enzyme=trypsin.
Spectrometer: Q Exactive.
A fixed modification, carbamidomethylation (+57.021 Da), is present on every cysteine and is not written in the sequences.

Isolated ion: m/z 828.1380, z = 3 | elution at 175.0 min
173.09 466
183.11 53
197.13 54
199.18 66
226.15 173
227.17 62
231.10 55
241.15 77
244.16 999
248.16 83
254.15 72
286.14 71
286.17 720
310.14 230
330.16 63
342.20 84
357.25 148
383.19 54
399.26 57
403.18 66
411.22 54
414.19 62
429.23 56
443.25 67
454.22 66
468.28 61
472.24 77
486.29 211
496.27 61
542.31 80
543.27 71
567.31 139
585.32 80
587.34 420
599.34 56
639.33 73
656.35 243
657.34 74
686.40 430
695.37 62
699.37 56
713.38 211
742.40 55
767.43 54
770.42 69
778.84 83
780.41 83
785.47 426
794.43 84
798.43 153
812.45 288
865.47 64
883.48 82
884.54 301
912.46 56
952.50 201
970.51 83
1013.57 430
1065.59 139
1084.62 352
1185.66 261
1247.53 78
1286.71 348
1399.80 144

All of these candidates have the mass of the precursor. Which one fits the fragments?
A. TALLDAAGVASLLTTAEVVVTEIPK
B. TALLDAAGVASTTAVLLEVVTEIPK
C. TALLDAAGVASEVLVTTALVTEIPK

Choose A, TALLDAAGVASLLTTAEVVVTEIPK.

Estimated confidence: almost certain, 99%
Labelled peaks: 244.16 y(2) | 286.17 b(3) | 173.09 b(2) | 686.40 y(6) | 1013.57 y(9) | 785.47 y(7) | 587.34 y(5) | 1084.62 y(10) | 1286.71 y(12) | 884.54 y(8) | 812.45 b(9) | 1185.66 y(11) | 656.35 b(7) | 486.29 y(4) | 713.38 b(8) | 952.50 b(11)-H2O | 226.15 y(2)-H2O | 357.25 y(3) | 1399.80 y(13) | 1065.59 b(12)-H2O | 567.31 b(6)-H2O | 794.43 b(9)-H2O | 342.20 internal-LLD | 970.51 b(11) | 883.48 b(10) | 585.32 b(6) | 443.25 internal-VTEI | 403.18 internal-TTAE | 199.18 internal-LL-CO | 865.47 b(10)-H2O | 330.16 internal-VTE | 227.17 internal-LL | 695.37 b(8)-H2O | 496.27 b(5)-H2O | 468.28 y(4)-H2O | 399.26 b(4) | 429.23 internal-VVTE | 231.10 internal-TE